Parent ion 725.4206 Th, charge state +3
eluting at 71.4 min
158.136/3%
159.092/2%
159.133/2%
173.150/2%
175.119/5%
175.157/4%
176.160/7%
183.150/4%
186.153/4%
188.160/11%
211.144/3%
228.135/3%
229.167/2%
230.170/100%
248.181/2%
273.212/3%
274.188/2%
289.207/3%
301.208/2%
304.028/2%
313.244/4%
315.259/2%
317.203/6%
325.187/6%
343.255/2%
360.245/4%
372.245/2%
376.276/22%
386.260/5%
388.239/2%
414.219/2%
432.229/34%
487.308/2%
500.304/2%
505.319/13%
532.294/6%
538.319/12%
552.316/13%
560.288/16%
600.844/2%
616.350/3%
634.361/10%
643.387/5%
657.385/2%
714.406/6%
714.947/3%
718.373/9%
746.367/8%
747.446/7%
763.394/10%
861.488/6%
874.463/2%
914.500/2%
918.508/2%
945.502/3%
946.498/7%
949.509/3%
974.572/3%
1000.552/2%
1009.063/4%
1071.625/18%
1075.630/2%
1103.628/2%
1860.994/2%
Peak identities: y1 376.276, y2 505.319, y3 634.361, y4 747.446, y5 861.488, y6 974.572, y7 1071.625, y8^2+ 714.947, b1 317.203, b2 432.229, b3 560.288, b4 746.367, b5 1103.628, b5^2+ 552.316, b6^2+ 600.844, b7^2+ 657.385, b8^2+ 714.406, y2-H2O 487.308, y3-H2O 616.350, b2-H2O 414.219, a1 289.207, a3 532.294, a4 718.373, a5 1075.630, internal-PL-CO 183.150, internal-PL 211.144, internal-LN 228.135, internal-PLN 325.187, immonium W 159.092, intact tag 230.170
Top hit: (+229.16)-SDQWK(+229.16)PLNLEEK(+229.16) (99%)
Modified residues: a TMT 6/10/11-plex tag on the N-terminus, a TMT 6/10/11-plex tag on K5 and a TMT 6/10/11-plex tag on K12
Elemental formula: C90[13C]12H163N20[15N]3O28
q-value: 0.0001
Source protein: Eukaryotic translation initiation factor 4 gamma 1 (Eif4g1, Q6NZJ6)
Residues: 602-613
Protein's organism: Mus musculus
Neutral mass: 2173.240 Da
Residues the ladder does not order: none

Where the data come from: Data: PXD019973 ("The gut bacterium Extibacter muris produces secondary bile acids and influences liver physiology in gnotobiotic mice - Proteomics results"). Source organism: Mus musculus. Experimental condition: material: liver. Digested with trypsin. For these measurements the instrument was Q Exactive HF.